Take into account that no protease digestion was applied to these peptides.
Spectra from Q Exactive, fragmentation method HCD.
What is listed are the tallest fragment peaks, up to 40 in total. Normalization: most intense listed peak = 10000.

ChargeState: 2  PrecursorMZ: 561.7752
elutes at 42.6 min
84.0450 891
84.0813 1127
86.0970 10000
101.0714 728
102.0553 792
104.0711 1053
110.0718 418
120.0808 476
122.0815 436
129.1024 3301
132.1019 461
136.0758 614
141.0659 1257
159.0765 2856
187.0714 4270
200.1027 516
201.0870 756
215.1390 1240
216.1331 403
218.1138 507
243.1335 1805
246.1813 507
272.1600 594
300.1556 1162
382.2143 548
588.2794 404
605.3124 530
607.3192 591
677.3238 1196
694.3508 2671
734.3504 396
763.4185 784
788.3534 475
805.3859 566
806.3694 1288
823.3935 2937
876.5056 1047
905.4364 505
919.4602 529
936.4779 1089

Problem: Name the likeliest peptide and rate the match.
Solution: GEIESKFNQA
Assignment confidence: very strong

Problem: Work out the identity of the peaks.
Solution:
218.1138  y2+
607.3192  y5+
694.3508  y6+
823.3935  y7+
936.4779  y8+
187.0714  b2+
300.1556  b3+
905.4364  b8+
200.1027  y2-H2O+
201.0870  y2-NH3+
677.3238  y6-NH3+
805.3859  y7-H2O+
806.3694  y7-NH3+
919.4602  y8-NH3+
159.0765  a2+
272.1600  a3+
215.1390  internal EI-CO
216.1331  internal SK
243.1335  internal EI
84.0450  E-H2O immonium
84.0813  K-NH3 immonium
86.0970  L/I immonium
101.0714  Q immonium
102.0553  E immonium
120.0808  F immonium

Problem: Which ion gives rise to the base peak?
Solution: At m/z 86.0970 the ion is L/I immonium, which denotes the immonium ion of leucine or isoleucine.

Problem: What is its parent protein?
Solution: DNA-directed RNA polymerase II subunit RPB1 (POLR2A, P24928), residues 1070 to 1079.